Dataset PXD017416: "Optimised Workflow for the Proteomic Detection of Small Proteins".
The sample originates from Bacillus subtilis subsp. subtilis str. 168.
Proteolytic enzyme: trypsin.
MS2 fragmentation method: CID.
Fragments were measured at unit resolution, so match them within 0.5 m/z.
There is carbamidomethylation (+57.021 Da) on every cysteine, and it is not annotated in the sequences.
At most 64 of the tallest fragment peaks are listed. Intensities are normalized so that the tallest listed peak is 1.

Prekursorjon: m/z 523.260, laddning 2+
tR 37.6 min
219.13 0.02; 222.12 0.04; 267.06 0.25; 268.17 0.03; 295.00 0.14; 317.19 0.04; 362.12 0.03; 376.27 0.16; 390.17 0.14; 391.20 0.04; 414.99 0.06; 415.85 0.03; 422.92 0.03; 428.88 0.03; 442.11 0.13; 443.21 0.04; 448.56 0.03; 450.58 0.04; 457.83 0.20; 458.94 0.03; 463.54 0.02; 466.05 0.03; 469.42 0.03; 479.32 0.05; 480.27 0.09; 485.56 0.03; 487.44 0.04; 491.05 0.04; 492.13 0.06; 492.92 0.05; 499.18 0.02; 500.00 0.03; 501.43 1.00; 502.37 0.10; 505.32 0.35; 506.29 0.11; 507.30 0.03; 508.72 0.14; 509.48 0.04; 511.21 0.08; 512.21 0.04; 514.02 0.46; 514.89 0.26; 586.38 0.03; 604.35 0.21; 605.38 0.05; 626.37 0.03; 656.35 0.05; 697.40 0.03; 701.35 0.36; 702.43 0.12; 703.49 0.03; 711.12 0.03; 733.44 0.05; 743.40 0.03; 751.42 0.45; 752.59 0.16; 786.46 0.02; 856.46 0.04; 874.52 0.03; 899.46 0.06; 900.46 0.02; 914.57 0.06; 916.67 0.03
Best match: MYFVDRSK [very high, 99%]
Mods: none
Elemental formula: C47H72N12O13S
Calculated monoisotopic mass: 1044.5063 Da
Cleavages seen: 6 of 7
Protein match: Putative RNase YutE (yutE, O32126)
Location: 1-8
Precursor neutral mass: 1044.505 Da
Order taken from the database: R6-S7
Peak assignments: y3 = 390.17; y4 = 505.32; y5 = 604.35; y6 = 751.42; y6^2 = 376.27; y7 = 914.57; y7^2 = 457.83; b2 = 295.00; b3 = 442.11; b5 = 656.35; b7 = 899.46; y5-H2O = 586.38; y6-H2O = 733.44; a2 = 267.06; parent-H2O^2 = 514.02; y3+i = 391.20; b3+i = 443.21; y4+i = 506.29; y5+i = 605.38; y6+i = 752.59; b7+i = 900.46